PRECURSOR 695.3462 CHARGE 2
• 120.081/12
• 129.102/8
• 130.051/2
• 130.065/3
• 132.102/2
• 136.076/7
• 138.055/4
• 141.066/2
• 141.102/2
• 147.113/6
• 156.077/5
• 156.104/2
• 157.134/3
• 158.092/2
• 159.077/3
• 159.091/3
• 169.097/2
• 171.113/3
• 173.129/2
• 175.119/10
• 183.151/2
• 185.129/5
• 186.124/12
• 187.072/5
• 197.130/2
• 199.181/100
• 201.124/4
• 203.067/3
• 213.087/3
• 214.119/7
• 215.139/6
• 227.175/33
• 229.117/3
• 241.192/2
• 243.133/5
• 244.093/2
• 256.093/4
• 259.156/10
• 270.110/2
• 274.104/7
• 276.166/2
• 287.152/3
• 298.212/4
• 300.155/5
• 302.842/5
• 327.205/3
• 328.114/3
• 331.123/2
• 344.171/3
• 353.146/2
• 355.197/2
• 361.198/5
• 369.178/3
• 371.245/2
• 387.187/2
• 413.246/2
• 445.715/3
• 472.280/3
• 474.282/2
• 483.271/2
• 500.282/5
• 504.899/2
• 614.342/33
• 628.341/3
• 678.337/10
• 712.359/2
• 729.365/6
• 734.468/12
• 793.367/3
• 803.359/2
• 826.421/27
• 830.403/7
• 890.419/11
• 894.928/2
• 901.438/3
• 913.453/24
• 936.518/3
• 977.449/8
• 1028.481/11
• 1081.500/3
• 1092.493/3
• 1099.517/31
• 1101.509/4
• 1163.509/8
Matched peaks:
a2 199.18
b2 227.18
y5-CH4SO 614.34
y10-CH4SO 1099.52
y7-CH4SO 826.42
y8-CH4SO 913.45
y7 890.42
y9-CH4SO 1028.48
y5 678.34
y1 175.12
y8 977.45
y10 1163.51
internal ADS 274.10
y6-CH4SO 729.37
y2 361.20
internal IAD 300.16
b3 298.21
internal ADS-H2O 256.09
y6 793.37
y9 1092.49
y7++ 445.72
y2-NH3 344.17
imm W 159.09
b7 712.36
internal IADS 387.19
y3 474.28
y1-NH3 158.09
internal PDG 270.11
b4 413.25
Rank 1: LIADSPDGM(ox)IWR
Confidence in the match: 0.99
Chemical formula: C61H96N16O19S
Mass error: +1.4 ppm
Bond coverage: 9 of 11
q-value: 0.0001
Neutral mass: 1388.678 Da
Order not shown by the fragments: G8-M9

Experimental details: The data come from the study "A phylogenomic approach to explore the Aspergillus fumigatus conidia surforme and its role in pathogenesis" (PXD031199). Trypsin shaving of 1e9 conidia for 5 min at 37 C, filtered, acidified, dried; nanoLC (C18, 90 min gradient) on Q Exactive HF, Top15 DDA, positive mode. Conditions of this sample: material: conidial surface peptides (trypsin shaving); medium: potato dextrose agar. Peptides were produced with trypsin as the protease. Spectrometer: Q Exactive HF.